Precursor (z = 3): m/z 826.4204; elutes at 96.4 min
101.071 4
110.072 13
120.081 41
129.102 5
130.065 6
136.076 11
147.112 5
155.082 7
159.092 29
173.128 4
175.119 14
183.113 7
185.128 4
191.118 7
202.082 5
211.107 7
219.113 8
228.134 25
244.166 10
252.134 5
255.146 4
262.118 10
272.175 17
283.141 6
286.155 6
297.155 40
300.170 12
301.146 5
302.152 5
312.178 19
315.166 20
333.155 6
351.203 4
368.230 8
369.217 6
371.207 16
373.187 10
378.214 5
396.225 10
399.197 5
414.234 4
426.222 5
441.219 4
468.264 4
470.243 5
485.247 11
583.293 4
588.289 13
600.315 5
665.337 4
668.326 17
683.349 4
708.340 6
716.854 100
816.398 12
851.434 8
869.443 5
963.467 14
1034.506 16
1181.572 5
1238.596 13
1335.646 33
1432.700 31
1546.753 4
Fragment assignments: 110.072 [immonium H], 120.081 [immonium F], 155.082 [int PG], 159.092 [immonium W], 175.119 [y1], 185.128 [int IA], 191.118 [int AF-CO], 202.082 [int NS], 211.107 [b2-NH3], 219.113 [int AF], 228.134 [b2], 252.134 [int PPG], 262.118 [int FN], 272.175 [int WI-CO], 286.155 [int VW], 297.155 [b3-H2O], 300.170 [int WI], 302.152 [int PGF], 312.178 [y2], 315.166 [b3], 333.155 [int AFN], 371.207 [int WIA], 373.187 [int SVW], 396.225 [b4-H2O], 414.234 [b4], 441.219 [y3], 470.243 [int PPGFA], 583.293 [b5-NH3], 588.289 [y4], 600.315 [b5], 668.326 [y11^2], 708.340 [y12-NH3^2], 716.854 [y12^2], 816.398 [y6], 963.467 [y7], 1034.506 [y8], 1181.572 [y9], 1238.596 [y10], 1335.646 [y11], 1432.700 [y12], 1546.753 [y13]
Candidates:
1. LNSVWIAFNPPGFAFVEFEHR	almost certain
Modifications: none; Elemental formula: C120H165N29O29; Monoisotopic mass: 2476.2328 Da; Precursor mass error: +2.7 ppm; Explained intensity: 83%; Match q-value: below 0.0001; Protein: RNA-binding protein Rsf1 (Rsf1, Q24491); Position in protein: 33-53; Organism: Drosophila melanogaster; Neutral mass: 2476.239 Da; Order not shown by the fragments: L1-N2, I6-F8, V16-E17

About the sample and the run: The sample originates from Drosophila melanogaster. Peptides were produced with trypsin as the protease. Fragmentation by HCD; spectra measured on Q Exactive.